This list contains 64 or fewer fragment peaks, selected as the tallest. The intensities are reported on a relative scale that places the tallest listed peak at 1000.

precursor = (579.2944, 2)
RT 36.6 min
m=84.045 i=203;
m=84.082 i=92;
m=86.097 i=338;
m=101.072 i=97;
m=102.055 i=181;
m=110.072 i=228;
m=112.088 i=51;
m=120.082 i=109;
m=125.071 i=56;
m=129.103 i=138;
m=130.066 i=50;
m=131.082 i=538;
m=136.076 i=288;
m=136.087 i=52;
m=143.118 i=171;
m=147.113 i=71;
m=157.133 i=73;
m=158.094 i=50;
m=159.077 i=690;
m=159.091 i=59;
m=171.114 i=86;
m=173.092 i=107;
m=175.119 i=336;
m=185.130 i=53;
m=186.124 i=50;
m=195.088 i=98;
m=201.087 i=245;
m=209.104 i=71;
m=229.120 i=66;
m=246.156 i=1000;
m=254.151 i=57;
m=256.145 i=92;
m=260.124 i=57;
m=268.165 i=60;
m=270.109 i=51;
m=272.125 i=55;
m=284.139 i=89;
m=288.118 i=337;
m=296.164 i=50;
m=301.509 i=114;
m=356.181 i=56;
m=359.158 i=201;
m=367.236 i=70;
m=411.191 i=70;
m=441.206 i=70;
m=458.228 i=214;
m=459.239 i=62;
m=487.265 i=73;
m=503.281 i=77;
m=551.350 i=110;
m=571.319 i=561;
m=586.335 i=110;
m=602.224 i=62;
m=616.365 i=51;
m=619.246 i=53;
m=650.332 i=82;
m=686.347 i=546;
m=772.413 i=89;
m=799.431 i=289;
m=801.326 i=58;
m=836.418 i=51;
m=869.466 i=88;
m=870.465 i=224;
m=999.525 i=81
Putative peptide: SAEALDLPDAR, 99%
Monoisotopic mass: 1156.5724 Da
Error: +1.6 ppm
Matched intensity: 63%
Bond coverage: 7 of 10
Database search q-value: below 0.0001
Organism: Streptomyces peucetius
Measured neutral mass: 1156.574 Da
Assignments:
m=84.045 i=203 [immonium E-18];
m=84.082 i=92 [?];
m=86.097 i=338 [immonium L/I];
m=101.072 i=97 [?];
m=102.055 i=181 [immonium E];
m=110.072 i=228 [?];
m=112.088 i=51 [immonium R-17];
m=120.082 i=109 [?];
m=125.071 i=56 [?];
m=129.103 i=138 [?];
m=130.066 i=50 [?];
m=131.082 i=538 [a2];
m=136.076 i=288 [?];
m=136.087 i=52 [?];
m=143.118 i=171 [?];
m=147.113 i=71 [?];
m=157.133 i=73 [internal AL-28];
m=158.094 i=50 [y1-17];
m=159.077 i=690 [b2];
m=159.091 i=59 [?];
m=171.114 i=86 [?];
m=173.092 i=107 [internal AE-28];
m=175.119 i=336 [y1];
m=185.130 i=53 [internal AL];
m=186.124 i=50 [?];
m=195.088 i=98 [?];
m=201.087 i=245 [internal AE];
m=209.104 i=71 [?];
m=229.120 i=66 [internal LD];
m=246.156 i=1000 [y2];
m=254.151 i=57 [?];
m=256.145 i=92 [?];
m=260.124 i=57 [a3];
m=268.165 i=60 [?];
m=270.109 i=51 [b3-18];
m=272.125 i=55 [internal AEA];
m=284.139 i=89 [?];
m=288.118 i=337 [b3];
m=296.164 i=50 [?];
m=301.509 i=114 [?];
m=356.181 i=56 [?];
m=359.158 i=201 [b4];
m=367.236 i=70 [?];
m=411.191 i=70 [?];
m=441.206 i=70 [y4-17];
m=458.228 i=214 [?];
m=459.239 i=62 [?];
m=487.265 i=73 [?];
m=503.281 i=77 [?];
m=551.350 i=110 [?];
m=571.319 i=561 [y5];
m=586.335 i=110 [?];
m=602.224 i=62 [?];
m=616.365 i=51 [?];
m=619.246 i=53 [?];
m=650.332 i=82 [?];
m=686.347 i=546 [y6];
m=772.413 i=89 [?];
m=799.431 i=289 [y7];
m=801.326 i=58 [?];
m=836.418 i=51 [?];
m=869.466 i=88 [?];
m=870.465 i=224 [y8];
m=999.525 i=81 [?]

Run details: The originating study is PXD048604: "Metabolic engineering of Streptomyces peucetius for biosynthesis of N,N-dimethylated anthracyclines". The biological source of the sample is Streptomyces peucetius subsp. caesius. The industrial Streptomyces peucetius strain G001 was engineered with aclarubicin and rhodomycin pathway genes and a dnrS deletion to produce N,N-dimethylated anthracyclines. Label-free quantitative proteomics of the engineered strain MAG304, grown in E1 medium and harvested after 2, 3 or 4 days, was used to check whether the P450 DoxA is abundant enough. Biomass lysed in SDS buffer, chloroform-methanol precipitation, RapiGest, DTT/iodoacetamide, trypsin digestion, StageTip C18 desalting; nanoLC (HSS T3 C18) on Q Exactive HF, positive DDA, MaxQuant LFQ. The proteins had been digested by trypsin. Peptides were fragmented with HCD and the spectra were recorded on Q Exactive HF.